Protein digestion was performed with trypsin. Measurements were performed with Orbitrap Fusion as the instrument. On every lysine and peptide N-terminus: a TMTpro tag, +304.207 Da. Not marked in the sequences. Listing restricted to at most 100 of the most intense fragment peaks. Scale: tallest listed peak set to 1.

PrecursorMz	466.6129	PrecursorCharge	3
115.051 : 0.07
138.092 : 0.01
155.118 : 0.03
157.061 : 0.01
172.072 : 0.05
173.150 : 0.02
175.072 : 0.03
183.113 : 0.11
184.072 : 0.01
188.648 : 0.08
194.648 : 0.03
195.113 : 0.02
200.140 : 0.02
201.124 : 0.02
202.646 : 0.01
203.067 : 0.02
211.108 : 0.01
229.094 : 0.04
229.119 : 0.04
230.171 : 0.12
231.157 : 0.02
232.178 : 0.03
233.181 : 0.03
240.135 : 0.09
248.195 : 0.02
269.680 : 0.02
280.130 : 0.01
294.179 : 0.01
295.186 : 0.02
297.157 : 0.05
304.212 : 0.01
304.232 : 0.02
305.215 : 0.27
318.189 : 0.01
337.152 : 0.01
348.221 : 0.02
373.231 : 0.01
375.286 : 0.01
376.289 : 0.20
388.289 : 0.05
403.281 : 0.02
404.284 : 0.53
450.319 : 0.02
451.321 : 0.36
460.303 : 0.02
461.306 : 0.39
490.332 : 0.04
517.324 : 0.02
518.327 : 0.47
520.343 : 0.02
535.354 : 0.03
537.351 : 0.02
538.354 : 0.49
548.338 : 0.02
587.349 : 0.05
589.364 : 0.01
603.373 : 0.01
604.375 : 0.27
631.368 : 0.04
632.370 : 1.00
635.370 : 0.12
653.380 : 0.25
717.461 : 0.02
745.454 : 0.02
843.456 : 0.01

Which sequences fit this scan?
VGGNLDSK, probability 99%

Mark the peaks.
115.051 internal GG
172.072 internal GN
175.072 internal DS-CO
201.124 internal LD-CO
203.067 internal DS
229.094 internal GGN
229.119 internal LD
269.680 y2^2
305.215 tag ion
318.189 y3-H2O^2
376.289 a1
404.284 b1
451.321 y1
461.306 b2
490.332 a3
518.327 b3
520.343 y2-H2O
538.354 y2
604.375 a4
632.370 b4
635.370 y3-H2O
653.380 y3
717.461 a5
745.454 b5
843.456 b6-NH3

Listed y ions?
y1, y2 and y3.

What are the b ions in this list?
b1, b2, b3, b4 and b5.

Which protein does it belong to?
Glutamate receptor 2 (Gria2, P23819), residues 744 to 751; the same sequence is also encoded elsewhere (other genes: 6).

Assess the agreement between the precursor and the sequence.
The calculated m/z is 466.6130, so the error is -0.2 ppm.